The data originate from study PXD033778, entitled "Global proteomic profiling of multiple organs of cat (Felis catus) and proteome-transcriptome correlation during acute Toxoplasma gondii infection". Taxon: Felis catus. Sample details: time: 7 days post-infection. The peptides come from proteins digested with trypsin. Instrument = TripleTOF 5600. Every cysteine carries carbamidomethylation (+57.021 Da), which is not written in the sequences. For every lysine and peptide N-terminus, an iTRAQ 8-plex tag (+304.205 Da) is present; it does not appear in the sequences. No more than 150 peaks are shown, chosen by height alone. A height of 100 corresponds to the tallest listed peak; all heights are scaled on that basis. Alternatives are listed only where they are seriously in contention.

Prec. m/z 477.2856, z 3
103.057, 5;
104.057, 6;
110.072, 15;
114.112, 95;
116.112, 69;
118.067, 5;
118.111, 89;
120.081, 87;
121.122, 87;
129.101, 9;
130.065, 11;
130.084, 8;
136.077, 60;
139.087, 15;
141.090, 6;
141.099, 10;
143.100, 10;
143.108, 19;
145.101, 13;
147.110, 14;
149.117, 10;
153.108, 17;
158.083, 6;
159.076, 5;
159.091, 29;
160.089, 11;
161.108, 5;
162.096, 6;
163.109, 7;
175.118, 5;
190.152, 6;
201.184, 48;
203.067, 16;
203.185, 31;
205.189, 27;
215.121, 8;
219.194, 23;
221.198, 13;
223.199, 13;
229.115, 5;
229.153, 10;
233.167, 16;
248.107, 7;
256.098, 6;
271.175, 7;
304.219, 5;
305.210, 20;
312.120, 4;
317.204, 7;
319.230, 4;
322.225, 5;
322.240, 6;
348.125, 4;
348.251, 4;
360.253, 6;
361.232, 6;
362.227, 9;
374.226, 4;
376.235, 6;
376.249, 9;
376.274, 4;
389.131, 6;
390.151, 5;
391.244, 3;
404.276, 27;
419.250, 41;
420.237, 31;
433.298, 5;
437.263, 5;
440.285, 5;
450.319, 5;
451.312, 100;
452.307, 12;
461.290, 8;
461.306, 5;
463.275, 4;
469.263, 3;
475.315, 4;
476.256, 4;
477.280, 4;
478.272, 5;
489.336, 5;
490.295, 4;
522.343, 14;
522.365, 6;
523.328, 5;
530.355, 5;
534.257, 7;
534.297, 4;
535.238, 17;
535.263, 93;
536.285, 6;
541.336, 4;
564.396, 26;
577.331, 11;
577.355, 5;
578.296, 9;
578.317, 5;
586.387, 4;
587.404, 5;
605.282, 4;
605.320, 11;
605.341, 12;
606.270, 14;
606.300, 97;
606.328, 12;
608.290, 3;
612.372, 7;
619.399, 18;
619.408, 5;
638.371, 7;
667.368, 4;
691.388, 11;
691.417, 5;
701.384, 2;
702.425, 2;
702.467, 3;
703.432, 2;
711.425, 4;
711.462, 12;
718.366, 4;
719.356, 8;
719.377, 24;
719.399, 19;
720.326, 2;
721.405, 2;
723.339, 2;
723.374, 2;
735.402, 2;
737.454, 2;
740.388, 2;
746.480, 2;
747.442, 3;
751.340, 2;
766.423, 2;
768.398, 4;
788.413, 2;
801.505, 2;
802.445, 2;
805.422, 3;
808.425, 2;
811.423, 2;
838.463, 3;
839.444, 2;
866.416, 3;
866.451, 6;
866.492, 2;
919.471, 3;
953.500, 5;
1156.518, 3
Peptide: DDAIFIK, almost certain, 99%
Modifications: only the fixed ones | Monoisotopic mass: 1428.8438 Da | Precursor error: -6.2 ppm | Backbone bonds with an ion: 6 of 6 | Source protein: TNF receptor-associated factor (TRAF2, A0ABI8AGM3) | Protein positions: 509-515 | Species: Felis catus | Order not fixed by the main ion series: none
Assignments: 451.31 y1, 606.30 b3, 114.11 tag reporter, 535.26 b2, 118.11 tag reporter, 121.12 tag reporter, 116.11 tag reporter, 420.24 b1, 564.40 y2, 719.38 b4, 305.21 whole tag, 711.46 y3, 691.39 a4, 578.30 a3, 866.45 b5, 701.38 b4-H2O